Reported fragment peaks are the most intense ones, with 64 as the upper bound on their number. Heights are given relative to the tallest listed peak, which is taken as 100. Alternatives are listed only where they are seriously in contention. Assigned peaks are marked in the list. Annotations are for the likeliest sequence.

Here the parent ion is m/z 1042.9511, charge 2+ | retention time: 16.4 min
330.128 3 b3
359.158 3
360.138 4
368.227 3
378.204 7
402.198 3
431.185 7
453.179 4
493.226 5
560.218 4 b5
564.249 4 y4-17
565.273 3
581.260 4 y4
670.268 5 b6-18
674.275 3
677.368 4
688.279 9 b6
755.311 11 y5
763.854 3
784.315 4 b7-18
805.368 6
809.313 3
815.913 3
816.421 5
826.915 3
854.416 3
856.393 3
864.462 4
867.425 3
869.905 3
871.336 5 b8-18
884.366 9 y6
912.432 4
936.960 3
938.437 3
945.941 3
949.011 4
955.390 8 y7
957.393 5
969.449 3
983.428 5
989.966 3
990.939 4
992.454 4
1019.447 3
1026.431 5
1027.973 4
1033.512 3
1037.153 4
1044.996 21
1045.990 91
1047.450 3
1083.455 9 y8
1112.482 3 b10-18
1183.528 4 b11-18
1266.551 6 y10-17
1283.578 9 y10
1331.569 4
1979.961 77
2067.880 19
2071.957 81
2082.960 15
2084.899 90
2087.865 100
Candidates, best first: {"EAEETQNSLQAEC[Propionamide]DQYR": 0.40}
Observed mass: 2083.888 Da

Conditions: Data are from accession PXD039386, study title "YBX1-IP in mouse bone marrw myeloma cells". This one is from Mus musculus. Sample details: material: bone marrow myeloma cells; treatment: immunoprecipitation with anti-YBX1 antibody; extract: YBX1 immunoprecipitate, in-gel trypsin digest. The peptides come from proteins digested with trypsin. Acquisition: CID on Q Exactive HF.